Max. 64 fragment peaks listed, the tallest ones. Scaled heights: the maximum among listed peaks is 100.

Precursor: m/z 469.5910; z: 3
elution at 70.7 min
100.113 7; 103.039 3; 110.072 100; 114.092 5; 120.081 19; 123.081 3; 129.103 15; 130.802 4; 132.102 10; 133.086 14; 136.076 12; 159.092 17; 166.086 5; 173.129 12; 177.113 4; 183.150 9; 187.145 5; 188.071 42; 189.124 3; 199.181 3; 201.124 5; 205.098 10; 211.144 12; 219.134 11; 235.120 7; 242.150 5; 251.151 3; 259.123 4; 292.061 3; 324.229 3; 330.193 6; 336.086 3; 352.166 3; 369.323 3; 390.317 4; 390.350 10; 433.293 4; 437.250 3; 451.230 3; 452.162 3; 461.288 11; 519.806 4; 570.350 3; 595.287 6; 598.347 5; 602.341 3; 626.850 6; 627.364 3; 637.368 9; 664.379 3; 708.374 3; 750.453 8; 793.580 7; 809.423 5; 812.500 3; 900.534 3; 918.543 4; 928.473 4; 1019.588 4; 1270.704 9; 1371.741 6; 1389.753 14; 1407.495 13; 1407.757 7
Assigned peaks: 110.072 is H immonium, 120.081 is F immonium, 159.092 is W immonium, 205.098 is y1+, 235.120 is b2+, 324.229 is internal PLL, 330.193 is b3-H2O+, 352.166 is y2+, 433.293 is a4+, 461.288 is b4+, 570.350 is a5+, 595.287 is y4+, 598.347 is b5+, 708.374 is y5+, 809.423 is y6+, 928.473 is y7-H2O+
Putative peptide: HPLLHTIKDFW
Confidence: secure
Mods: none
Elemental formula: C69H99N17O15
Monoisotopic mass: 1405.7507 Da
Error: +0.4 ppm
Intensity explained: 38%
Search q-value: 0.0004
Residues the ladder does not order: H1-P2, K8-D9

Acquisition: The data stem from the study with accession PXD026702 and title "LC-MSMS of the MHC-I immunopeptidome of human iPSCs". The sample derives from Homo sapiens. The study profiles MHC class I-presented peptides of human induced pluripotent stem cells to find pluripotency-associated peptides that could serve as shared tumor-specific antigens. Three iPSC lines were analysed either untreated or after interferon gamma treatment to raise MHC-I levels, each in two technical injections. Sample details: strain: Fibro-iPSC; material: cells; treatment: interferon gamma; dose: 40 ng/mL; time: 72 hours; extract: MHC class I immunoprecipitation (W6/32). The spectra come from peptides that were not subjected to protease digestion. Measured on Q Exactive HF.